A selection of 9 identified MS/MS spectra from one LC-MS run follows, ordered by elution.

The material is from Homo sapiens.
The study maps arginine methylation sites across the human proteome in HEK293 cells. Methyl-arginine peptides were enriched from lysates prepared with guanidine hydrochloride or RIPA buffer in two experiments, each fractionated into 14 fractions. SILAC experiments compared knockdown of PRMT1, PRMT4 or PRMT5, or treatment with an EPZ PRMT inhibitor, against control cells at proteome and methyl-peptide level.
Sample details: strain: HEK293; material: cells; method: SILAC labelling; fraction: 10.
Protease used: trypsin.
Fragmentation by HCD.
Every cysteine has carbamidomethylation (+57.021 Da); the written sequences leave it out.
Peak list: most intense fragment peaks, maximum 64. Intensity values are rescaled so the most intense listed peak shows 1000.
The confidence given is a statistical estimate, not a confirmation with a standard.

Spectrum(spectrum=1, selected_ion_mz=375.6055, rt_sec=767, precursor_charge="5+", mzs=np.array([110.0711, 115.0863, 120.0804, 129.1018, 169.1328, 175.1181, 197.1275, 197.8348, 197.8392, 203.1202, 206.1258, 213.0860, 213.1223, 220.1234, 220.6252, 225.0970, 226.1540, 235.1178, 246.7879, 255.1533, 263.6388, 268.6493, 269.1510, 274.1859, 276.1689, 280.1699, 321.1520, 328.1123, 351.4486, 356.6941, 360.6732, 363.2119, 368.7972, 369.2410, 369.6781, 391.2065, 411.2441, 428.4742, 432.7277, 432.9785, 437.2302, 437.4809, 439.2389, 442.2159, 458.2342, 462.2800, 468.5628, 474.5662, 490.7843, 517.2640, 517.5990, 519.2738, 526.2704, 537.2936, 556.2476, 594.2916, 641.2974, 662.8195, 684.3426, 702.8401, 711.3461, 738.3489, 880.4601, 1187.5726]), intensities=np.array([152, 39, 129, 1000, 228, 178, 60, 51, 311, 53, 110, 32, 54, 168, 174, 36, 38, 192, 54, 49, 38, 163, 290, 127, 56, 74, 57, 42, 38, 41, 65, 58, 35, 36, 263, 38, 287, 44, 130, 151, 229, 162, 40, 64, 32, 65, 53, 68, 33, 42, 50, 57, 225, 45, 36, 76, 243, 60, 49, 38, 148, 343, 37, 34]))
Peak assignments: 175.1181 [y1 +R] | 274.1859 [y2 +V] | 411.2441 [y3 +H] | 206.1258 [y3 2+] | 526.2704 [y4 +N(deam)] | 263.6388 [y4 2+] | 641.2974 [y5 +D] | 321.1520 [y5 2+] | 738.3489 [y6 +P] | 369.6781 [y6 2+] | 246.7879 [y6 3+] | 1187.5726 [y10] | 594.2916 [y10 2+] | 662.8195 [y11 2+ +H] | 442.2159 [y11 3+] | 711.3461 [y12 2+ +P] | 474.5662 [y12 3+] | 517.2640 [y13 3+ +K] | 226.1540 [b2 +KP] | 360.6732 [y6-H2O 2+] | 328.1123 [internal PDN(deam)] | 363.2119 [internal KPH] | 462.2800 [internal VKPH] | 556.2476 [internal PHSSF] | 684.3426 [internal PHSSFK] | 110.0711 [imm. H] | 120.0804 [imm. F] | 517.5990 [y13 3+ M+1]
Ranked matches:
- KPVKPHSSFKPDN(deam)HVR (99%)
Monoisotopic mass: 1872.9959 Da; Measured neutral mass: 1872.991 Da

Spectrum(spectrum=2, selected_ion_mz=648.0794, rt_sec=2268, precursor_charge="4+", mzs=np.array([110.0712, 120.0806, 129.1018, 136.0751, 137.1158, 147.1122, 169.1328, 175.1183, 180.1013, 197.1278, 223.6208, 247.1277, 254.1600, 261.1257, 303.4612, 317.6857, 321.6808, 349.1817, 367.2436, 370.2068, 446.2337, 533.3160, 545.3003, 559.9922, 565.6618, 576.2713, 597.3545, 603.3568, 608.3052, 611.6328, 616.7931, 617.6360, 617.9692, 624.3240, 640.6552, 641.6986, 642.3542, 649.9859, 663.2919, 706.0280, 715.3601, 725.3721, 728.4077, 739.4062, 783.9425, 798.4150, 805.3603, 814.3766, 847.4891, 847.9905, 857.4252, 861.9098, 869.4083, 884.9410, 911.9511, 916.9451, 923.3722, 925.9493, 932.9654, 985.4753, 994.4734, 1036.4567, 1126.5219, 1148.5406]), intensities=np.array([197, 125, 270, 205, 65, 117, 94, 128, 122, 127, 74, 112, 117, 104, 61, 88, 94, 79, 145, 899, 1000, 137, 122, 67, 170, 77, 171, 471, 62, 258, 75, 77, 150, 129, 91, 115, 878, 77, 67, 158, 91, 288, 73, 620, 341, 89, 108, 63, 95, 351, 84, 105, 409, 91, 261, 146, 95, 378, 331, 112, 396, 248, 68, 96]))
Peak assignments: 175.1183 [y1 +R] | 349.1817 [y3 +SS] | 446.2337 [y4 +P] | 223.6208 [y4 2+] | 545.3003 [y5 +V] | 642.3542 [y6 +P] | 321.6808 [y6 2+] | 739.4062 [y7 +P] | 370.2068 [y7 2+] | 798.4150 [y14 2+] | 932.9654 [y17 2+ +PGD] | 254.1600 [b2 +RP] | 367.2436 [b3 +L] | 624.3240 [b5 +PC] | 725.3721 [b6 +T] | 994.4734 [b9 +PGD] | 805.3603 [b14 2+] | 869.4083 [b15 2+ +K] | 925.9493 [b16 2+ +L] | 617.6360 [b16 3+] | 649.9859 [b17 3+ +P] | 715.3601 [b19 3+ +PV] | 916.9451 [b16-H2O 2+] | 169.1328 [internal PV-CO] | 197.1278 [internal PV] | 617.9692 [b16 3+ M+1]
Ranked matches:
- RPLPCTPGDCPSRDKLPPVPSSR (99%)
Monoisotopic mass: 2588.2952 Da; Measured neutral mass: 2588.288 Da

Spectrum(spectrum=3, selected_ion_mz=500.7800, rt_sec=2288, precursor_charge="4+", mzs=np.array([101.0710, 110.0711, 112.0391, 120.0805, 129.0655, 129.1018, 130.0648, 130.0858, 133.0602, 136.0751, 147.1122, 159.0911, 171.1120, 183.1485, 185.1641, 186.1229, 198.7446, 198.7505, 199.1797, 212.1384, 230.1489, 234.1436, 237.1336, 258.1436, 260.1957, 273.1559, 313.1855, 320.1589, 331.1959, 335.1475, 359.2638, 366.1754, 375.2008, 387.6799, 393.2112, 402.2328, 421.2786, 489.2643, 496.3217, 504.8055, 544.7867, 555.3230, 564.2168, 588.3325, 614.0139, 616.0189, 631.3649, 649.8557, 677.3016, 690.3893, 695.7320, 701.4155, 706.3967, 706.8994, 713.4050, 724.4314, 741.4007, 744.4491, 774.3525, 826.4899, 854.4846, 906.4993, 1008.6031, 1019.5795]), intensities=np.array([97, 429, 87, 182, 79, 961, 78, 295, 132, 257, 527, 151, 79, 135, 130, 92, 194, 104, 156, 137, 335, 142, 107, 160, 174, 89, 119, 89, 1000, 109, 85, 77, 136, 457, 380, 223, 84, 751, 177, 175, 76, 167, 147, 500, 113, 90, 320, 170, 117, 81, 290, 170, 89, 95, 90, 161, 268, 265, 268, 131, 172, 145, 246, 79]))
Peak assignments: 147.1122 [y1 +K] | 234.1436 [y2 +S] | 331.1959 [y3 +P] | 402.2328 [y4 +A] | 489.2643 [y5 +S] | 588.3325 [y6 +V] | 701.4155 [y7 +L] | 1008.6031 [y10 +PPL] | 504.8055 [y10 2+] | 230.1489 [b2 +TK] | 393.2112 [b3 +Y] | 544.7867 [b10 2+] | 649.8557 [b12 2+ +PL] | 706.3967 [b13 2+ +L] | 129.1018 [y1-H2O] | 130.0858 [y1-NH3] | 313.1855 [y3-H2O] | 212.1384 [b2-H2O] | 375.2008 [b3-H2O] | 186.1229 [internal GK] | 258.1436 [internal VSA] | 273.1559 [internal SGK] | 421.2786 [internal PPLL] | 101.0710 [imm. Q] | 136.0751 [imm. Y] | 706.8994 [b13 2+ M+1]
Ranked matches:
- TKYPTQSGKPPLLVSAPSK with an M+1 precursor (85%)
- TKYPTQ(deam)SGKPPLLVSAPSK (5%)
Monoisotopic mass: 1998.1150 Da; Measured neutral mass: 1999.091 Da (M+1 peak)

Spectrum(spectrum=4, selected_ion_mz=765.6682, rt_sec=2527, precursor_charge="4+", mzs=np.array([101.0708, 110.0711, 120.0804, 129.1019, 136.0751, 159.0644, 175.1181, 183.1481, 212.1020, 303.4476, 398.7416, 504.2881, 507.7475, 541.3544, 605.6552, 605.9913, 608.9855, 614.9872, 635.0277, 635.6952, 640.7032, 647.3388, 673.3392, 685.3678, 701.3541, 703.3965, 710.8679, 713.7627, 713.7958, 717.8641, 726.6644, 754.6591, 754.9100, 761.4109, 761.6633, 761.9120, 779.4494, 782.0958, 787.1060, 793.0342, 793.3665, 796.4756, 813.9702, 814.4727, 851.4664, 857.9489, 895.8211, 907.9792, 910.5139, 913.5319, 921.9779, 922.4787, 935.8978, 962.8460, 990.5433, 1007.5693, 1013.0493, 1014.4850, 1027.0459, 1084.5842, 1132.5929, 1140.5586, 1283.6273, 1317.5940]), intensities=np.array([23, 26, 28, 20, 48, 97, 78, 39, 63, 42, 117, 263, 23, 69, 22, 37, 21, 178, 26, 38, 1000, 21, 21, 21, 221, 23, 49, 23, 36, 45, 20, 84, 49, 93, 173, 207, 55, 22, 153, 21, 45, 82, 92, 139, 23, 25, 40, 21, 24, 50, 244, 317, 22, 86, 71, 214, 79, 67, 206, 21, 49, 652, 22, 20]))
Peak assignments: 175.1181 [y1 +R] | 541.3544 [y4 +PLR] | 796.4756 [y7 +PSA] | 398.7416 [y7 2+] | 910.5139 [y8 +N] | 1007.5693 [y9 +P] | 504.2881 [y9 2+] | 813.9702 [y15 2+] | 640.7032 [y17 3+ +HR] | 787.1060 [y21 3+] | 701.3541 [b7] | 1140.5586 [b11] | 857.9489 [b16 2+] | 921.9779 [b17 2+ +Q] | 614.9872 [b17 3+] | 647.3388 [b18 3+ +P] | 1027.0459 [b19 2+ +L] | 1132.5929 [b21 2+ +PN] | 779.4494 [y7-NH3] | 990.5433 [y9-NH3] | 761.4109 [p-NH3 4+] | 212.1020 [internal PN] | 101.0708 [imm. Q] | 110.0711 [imm. H] | 761.6633 [p-NH3 4+ M+1] | 761.9120 [p-NH3 4+ M+2] | 814.4727 [y15 2+ M+1] | 922.4787 [b17 2+ M+1]
Ranked matches:
- TGTVARDPVQDHRPLAQPLPNPSAPLRR (90%)
Monoisotopic mass: 3058.6537 Da; Measured neutral mass: 3058.644 Da

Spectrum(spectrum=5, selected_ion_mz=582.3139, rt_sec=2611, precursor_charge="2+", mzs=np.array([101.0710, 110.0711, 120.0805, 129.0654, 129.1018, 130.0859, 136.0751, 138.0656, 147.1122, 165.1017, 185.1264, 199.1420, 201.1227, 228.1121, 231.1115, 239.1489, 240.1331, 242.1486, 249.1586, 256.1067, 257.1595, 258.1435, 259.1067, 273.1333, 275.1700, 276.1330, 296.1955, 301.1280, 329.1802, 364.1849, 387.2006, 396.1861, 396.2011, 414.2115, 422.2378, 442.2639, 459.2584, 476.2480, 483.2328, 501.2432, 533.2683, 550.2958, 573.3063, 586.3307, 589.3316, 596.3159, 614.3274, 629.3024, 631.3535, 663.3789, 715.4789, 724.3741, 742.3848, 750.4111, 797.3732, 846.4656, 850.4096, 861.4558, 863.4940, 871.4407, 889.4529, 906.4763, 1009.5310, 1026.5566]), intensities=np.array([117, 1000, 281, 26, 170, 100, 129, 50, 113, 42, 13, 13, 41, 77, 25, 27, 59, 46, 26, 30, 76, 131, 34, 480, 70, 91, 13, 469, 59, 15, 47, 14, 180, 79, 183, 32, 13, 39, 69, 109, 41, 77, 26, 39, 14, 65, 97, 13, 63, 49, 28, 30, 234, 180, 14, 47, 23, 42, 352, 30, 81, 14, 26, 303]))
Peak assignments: 147.1122 [y1 +K] | 275.1700 [y2 +Q] | 422.2378 [y3 +F] | 550.2958 [y4 +Q] | 663.3789 [y5 +L] | 750.4111 [y6 +S] | 863.4940 [y7 +L] | 1026.5566 [y8 +Y] | 301.1280 [b2 +HY] | 414.2115 [b3 +L] | 501.2432 [b4 +S] | 614.3274 [b5 +L] | 742.3848 [b6 +Q] | 889.4529 [b7 +F] | 129.1018 [y1-H2O] | 130.0859 [y1-NH3] | 257.1595 [y2-H2O] | 258.1435 [y2-NH3] | 533.2683 [y4-NH3] | 846.4656 [y7-NH3] | 1009.5310 [y8-NH3] | 396.2011 [b3-H2O] | 483.2328 [b4-H2O] | 596.3159 [b5-H2O] | 724.3741 [b6-H2O] | 871.4407 [b7-H2O] | 273.1333 [a2] | 586.3307 [a5] | 861.4558 [a7] | 573.3063 [p-H2O 2+] | 201.1227 [internal LS] | 242.1486 [internal LQ] | 276.1330 [internal QF] | 329.1802 [internal SLQ] | 364.1849 [internal YLS] | 442.2639 [internal LSLQ] | 476.2480 [internal SLQF] | 101.0710 [imm. Q] | 110.0711 [imm. H] | 120.0805 [imm. F] | 136.0751 [imm. Y]
Ranked matches:
- HYLSLQFQK (99%)
Monoisotopic mass: 1162.6135 Da; Measured neutral mass: 1162.613 Da

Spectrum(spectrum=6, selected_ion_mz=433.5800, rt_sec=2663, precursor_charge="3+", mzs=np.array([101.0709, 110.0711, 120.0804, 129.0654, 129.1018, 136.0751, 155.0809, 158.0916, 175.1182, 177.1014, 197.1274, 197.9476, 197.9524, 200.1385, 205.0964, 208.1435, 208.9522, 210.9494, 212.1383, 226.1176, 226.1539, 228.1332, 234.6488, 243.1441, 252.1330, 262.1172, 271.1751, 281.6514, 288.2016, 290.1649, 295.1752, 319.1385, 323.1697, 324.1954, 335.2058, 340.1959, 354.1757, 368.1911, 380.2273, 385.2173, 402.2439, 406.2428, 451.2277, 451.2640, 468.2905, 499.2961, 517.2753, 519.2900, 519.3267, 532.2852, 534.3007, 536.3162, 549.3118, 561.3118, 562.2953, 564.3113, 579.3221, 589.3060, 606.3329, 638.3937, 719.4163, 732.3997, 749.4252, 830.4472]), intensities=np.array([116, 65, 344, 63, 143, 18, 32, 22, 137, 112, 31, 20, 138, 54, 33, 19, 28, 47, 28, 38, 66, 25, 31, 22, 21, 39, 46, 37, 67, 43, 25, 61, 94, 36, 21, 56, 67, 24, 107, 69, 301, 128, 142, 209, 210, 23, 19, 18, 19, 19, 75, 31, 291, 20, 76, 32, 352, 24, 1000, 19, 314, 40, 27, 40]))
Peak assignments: 175.1182 [y1 +R] | 288.2016 [y2 +I] | 402.2439 [y3 +N] | 549.3118 [y4 +F] | 606.3329 [y5 +G] | 719.4163 [y6 +L] | 226.1539 [b2 +KP] | 380.2273 [b4 +PG] | 451.2640 [b5 +A] | 579.3221 [b6 +Q] | 290.1649 [b6 2+] | 749.4252 [b8 +LG] | 158.0916 [y1-NH3] | 271.1751 [y2-NH3] | 385.2173 [y3-NH3] | 532.2852 [y4-NH3] | 589.3060 [y5-NH3] | 830.4472 [y7-NH3] | 208.1435 [b2-H2O] | 561.3118 [b6-H2O] | 562.2953 [b6-NH3] | 281.6514 [b6-NH3 2+] | 732.3997 [b8-NH3] | 129.0654 [internal GA] | 155.0809 [internal PG] | 177.1014 [internal GF-CO] | 200.1385 [internal NI-CO] | 205.0964 [internal GF] | 226.1176 [internal PGA] | 228.1332 [internal NI] | 252.1330 [internal PPG] | 262.1172 [internal FN] | 319.1385 [internal GFN] | 323.1697 [internal PPGA] | 354.1757 [internal PGAQ] | 451.2277 [internal PPGAQ] | 564.3113 [internal PPGAQL] | 101.0709 [imm. Q] | 120.0804 [imm. F]
Ranked matches:
- KPPGAQLGFNIR with an M+1 precursor (90%)
Monoisotopic mass: 1296.7303 Da; Measured neutral mass: 1297.718 Da (M+1 peak)

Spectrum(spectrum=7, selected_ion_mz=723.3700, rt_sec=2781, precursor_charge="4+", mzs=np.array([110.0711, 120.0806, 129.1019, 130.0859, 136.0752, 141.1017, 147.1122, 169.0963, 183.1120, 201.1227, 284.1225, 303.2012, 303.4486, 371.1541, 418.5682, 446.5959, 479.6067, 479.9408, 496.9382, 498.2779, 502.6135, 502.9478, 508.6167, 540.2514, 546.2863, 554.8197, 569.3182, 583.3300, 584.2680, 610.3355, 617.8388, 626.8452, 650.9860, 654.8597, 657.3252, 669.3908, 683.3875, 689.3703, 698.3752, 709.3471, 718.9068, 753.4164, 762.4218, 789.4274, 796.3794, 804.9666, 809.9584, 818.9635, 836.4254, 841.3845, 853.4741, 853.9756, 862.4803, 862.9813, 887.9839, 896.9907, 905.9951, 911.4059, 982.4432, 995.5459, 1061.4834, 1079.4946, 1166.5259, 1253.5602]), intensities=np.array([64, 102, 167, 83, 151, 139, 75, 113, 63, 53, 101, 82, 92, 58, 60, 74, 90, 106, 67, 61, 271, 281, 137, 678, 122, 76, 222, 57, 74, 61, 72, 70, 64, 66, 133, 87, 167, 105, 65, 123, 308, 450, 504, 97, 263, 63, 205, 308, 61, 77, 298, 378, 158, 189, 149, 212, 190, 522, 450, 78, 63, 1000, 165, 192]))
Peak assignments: 147.1122 [y1 +K] | 303.2012 [y3 +GV] | 546.2863 [y5 +NE] | 709.3471 [y6 +Y] | 796.3794 [y7 +S] | 911.4059 [y8 +D] | 982.4432 [y9 +A] | 1079.4946 [y10 +P] | 540.2514 [y10 2+] | 1166.5259 [y11 +S] | 1253.5602 [y12 +S] | 995.5459 [b10] | 498.2779 [b10 2+] | 554.8197 [b11 2+ +L] | 583.3300 [b12 2+ +G] | 626.8452 [b13 2+ +S] | 683.3875 [b14 2+ +L] | 718.9068 [b15 2+ +A] | 479.6067 [b15 3+] | 762.4218 [b16 2+ +S] | 508.6167 [b16 3+] | 818.9635 [b17 2+ +L] | 862.4803 [b18 2+ +S] | 905.9951 [b19 2+ +S] | 129.1019 [y1-H2O] | 130.0859 [y1-NH3] | 1061.4834 [y10-H2O] | 617.8388 [b13-H2O 2+] | 753.4164 [b16-H2O 2+] | 809.9584 [b17-H2O 2+] | 853.4741 [b18-H2O 2+] | 896.9907 [b19-H2O 2+] | 141.1017 [internal AP-CO] | 169.0963 [internal AP] | 183.1120 [internal SL-H2O] | 201.1227 [internal SL] | 284.1225 [internal PAD] | 371.1541 [internal SPAD] | 110.0711 [imm. H] | 136.0752 [imm. Y] | 479.9408 [b15 3+ M+1] | 853.9756 [b18-H2O 2+ M+1] | 862.9813 [b18 2+ M+1]
Ranked matches:
- KPPRPGAPGHLGSLASLSSPADSYNEGVK with an M+1 precursor (90%)
Monoisotopic mass: 2888.4781 Da; Measured neutral mass: 2889.451 Da (M+1 peak)

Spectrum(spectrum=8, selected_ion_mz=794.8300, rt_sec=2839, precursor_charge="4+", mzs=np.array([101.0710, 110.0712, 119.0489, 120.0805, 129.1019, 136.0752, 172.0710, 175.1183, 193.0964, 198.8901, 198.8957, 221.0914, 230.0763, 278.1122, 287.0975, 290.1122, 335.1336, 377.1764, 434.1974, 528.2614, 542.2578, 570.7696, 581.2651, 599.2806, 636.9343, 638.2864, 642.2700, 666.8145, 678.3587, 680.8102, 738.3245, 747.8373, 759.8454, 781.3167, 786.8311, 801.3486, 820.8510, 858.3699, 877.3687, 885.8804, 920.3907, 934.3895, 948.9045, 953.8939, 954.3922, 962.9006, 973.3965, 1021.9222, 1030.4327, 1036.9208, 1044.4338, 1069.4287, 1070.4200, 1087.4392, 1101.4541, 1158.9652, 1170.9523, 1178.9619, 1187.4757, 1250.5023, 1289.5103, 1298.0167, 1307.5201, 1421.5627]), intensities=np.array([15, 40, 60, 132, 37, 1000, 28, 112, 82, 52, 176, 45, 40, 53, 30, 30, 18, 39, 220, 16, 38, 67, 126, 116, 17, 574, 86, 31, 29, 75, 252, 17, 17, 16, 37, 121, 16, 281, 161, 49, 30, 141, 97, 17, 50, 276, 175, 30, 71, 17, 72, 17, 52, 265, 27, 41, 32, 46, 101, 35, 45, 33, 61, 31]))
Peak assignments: 175.1183 [y1 +R] | 377.1764 [y3 +SD] | 434.1974 [y4 +G] | 581.2651 [y5 +F] | 638.2864 [y6 +G] | 801.3486 [y7 +Y] | 858.3699 [y8 +G] | 973.3965 [y9 +D] | 1087.4392 [y10 +N] | 1250.5023 [y11 +Y] | 1307.5201 [y12 +G] | 1421.5627 [y13 +N] | 1069.4287 [y10-H2O] | 1070.4200 [y10-NH3] | 1289.5103 [y12-H2O] | 172.0710 [internal NG] | 193.0964 [internal YG-CO] | 221.0914 [internal YG] | 230.0763 [internal ND] | 278.1122 [internal YN] | 287.0975 [internal NDG] | 335.1336 [internal YNG] | 120.0805 [imm. F] | 136.0752 [imm. Y]
Ranked matches:
- M(ox)RRGAYGGGYGGYDDYNGYNDGYGFGSDR (90%)
Monoisotopic mass: 3175.2751 Da; Measured neutral mass: 3175.291 Da

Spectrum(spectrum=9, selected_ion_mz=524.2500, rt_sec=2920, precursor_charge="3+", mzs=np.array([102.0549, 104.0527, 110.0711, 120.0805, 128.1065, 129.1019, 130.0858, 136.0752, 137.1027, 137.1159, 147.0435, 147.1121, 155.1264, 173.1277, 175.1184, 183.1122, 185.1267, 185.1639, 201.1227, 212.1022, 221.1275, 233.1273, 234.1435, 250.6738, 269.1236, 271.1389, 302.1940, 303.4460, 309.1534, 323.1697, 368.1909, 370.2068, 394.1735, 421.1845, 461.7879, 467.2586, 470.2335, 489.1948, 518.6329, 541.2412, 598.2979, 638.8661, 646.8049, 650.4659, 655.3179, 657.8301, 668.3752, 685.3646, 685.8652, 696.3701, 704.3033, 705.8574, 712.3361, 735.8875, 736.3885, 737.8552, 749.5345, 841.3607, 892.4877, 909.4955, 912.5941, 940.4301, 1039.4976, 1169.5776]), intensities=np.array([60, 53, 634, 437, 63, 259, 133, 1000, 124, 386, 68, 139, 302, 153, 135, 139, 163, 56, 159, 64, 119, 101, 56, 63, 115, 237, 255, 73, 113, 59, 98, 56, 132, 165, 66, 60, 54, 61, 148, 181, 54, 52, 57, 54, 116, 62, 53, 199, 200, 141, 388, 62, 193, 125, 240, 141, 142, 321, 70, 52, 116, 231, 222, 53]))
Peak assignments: 147.1121 [y1 +K] | 234.1435 [y2 +S] | 394.1735 [y3 +C] | 541.2412 [y4 +F] | 704.3033 [y5 +Y] | 841.3607 [y6 +H] | 421.1845 [y6 2+] | 940.4301 [y7 +V] | 1039.4976 [y8 +V] | 598.2979 [y10 2+ +GV] | 129.1019 [y1-H2O] | 130.0858 [y1-NH3] | 646.8049 [y11-H2O 2+] | 233.1273 [a2] | 110.0711 [imm. H] | 120.0805 [imm. F] | 136.0752 [imm. Y]
Ranked matches:
- YPN(deam)GVVVHYFCSK (85%)
- YPNGVVVHYFCSK with an M+1 precursor (10%)
Monoisotopic mass: 1569.7286 Da; Measured neutral mass: 1569.728 Da